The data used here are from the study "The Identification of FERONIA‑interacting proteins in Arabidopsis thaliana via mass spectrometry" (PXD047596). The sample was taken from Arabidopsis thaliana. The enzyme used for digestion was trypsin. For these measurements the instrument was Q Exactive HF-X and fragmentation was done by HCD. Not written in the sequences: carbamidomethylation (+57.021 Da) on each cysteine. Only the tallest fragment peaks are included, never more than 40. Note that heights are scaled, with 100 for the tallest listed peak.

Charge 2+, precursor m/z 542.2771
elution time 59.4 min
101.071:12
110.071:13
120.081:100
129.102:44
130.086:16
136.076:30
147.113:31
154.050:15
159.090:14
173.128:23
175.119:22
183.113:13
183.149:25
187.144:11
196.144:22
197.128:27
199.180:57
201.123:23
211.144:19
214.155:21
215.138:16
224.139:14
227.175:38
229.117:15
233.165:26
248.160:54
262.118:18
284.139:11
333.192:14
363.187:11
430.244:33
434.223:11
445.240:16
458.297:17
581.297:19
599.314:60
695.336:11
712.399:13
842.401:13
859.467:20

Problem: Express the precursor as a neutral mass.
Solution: 1082.540 Da = 2 × (m/z − 1.00728).

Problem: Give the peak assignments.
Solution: 147.113 = y1, 248.160 = y2, 363.187 = y3, 434.223 = y4, 581.297 = y5, 695.336 = y6, 842.401 = y7, 129.102 = y1-H2O, 130.086 = y1-NH3, 224.139 = b2-H2O, 101.071 = a1, 214.155 = a2, 120.081 = immonium F

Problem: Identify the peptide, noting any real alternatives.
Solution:
  QLFNFADTK (99%)

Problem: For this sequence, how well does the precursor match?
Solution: 0.0 ppm, based on a calculated m/z of 542.2771.

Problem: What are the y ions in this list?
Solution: y1, y2, y3, y4, y5, y6 and y7.

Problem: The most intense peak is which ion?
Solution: The signal at m/z 120.081 is annotated immonium F: the immonium ion of phenylalanine.